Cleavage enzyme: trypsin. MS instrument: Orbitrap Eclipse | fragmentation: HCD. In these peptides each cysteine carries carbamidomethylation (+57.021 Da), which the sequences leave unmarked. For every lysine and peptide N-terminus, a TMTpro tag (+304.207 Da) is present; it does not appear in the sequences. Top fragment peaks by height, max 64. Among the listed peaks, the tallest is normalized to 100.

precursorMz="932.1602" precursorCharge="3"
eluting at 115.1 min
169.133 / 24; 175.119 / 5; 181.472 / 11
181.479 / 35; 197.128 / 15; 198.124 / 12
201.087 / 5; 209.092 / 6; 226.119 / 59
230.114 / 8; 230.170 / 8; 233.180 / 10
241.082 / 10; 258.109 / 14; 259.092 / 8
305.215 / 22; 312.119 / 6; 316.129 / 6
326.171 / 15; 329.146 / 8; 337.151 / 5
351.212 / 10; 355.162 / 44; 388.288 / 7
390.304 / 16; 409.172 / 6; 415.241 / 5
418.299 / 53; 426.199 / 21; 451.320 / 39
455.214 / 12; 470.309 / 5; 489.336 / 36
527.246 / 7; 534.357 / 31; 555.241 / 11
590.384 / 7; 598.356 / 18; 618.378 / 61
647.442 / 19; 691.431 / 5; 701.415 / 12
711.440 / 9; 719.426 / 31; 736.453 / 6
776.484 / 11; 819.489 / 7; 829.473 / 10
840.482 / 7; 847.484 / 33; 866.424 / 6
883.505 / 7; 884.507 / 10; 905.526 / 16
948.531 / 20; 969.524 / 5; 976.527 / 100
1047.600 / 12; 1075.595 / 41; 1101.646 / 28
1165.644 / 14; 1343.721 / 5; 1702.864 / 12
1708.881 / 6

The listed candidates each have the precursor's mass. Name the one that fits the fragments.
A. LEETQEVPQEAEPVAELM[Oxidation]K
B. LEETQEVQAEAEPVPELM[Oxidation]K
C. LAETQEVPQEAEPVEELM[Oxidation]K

(C)
How many b and y ions does each candidate match? 5 for A, 5 for B and 13 for C.

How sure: secure, 99%
Assigned peaks:
976.527	b6
618.378	b3
226.119	int PQ
418.299	b1
355.162	int PQE
1075.595	b7
451.320	y1
489.336	b2
847.484	b5
534.357	y2-CH4SO
719.426	b4
1101.646	y7-CH4SO
169.133	int VP-CO
305.215	whole tag
426.199	int PQEA
948.531	a6
647.442	y3-CH4SO
598.356	y2
905.526	y5-CH4SO
390.304	a1
197.128	int VP
326.171	int EVP
1165.644	y7
258.109	int QE
455.214	int EPVE
198.124	int PQ-CO
701.415	b4-H2O
1702.864	y12-NH3
1047.600	a7
776.484	y4-CH4SO
555.241	int PQEAE
241.082	int EE-H2O
829.473	b5-H2O
711.440	y3
230.114	int TQ
329.146	int QEA
259.092	int EE
819.489	a5
590.384	a3
840.482	y4
1708.881	b13-H2O
201.087	int AE
337.151	int PQE-H2O
691.431	a4
969.524	y5